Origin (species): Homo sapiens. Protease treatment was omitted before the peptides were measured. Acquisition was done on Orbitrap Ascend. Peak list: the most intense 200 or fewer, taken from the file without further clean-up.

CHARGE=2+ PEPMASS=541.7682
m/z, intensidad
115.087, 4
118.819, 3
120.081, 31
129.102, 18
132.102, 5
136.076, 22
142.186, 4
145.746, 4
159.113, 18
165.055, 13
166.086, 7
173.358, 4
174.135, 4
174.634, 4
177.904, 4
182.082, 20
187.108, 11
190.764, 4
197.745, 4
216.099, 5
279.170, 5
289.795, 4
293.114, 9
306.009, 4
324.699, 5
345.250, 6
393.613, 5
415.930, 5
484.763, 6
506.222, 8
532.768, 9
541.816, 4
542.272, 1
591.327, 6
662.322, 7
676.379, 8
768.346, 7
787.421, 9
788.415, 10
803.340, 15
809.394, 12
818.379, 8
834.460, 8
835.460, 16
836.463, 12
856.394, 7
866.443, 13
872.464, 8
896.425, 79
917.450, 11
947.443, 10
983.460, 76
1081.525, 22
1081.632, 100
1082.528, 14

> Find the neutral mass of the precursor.
M = (m/z − 1.00728) × 2 = 1081.522 Da.

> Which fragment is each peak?
y7+ at 896.425 | y8+ at 983.460 | imm F at 120.081 | a2+ at 159.113 | precursor+ at 1082.528 | y6+ at 809.394 | b2+ at 187.108 | b8+ at 917.450 | b7+ at 788.415 | precursor-H2O++ at 532.768 | y4+ at 506.222 | y1+ at 166.086 | y5+ at 662.322

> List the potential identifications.
VSSFRPNEF
Assignment confidence: confident, 99%

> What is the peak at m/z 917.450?
m/z 917.450 is assigned as b8+, that is, the first 8 residues (VSSFRPNE), charge 1+.

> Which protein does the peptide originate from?
Breast cancer anti-estrogen resistance protein 3 (BCAR3, O75815), residues 512 to 520.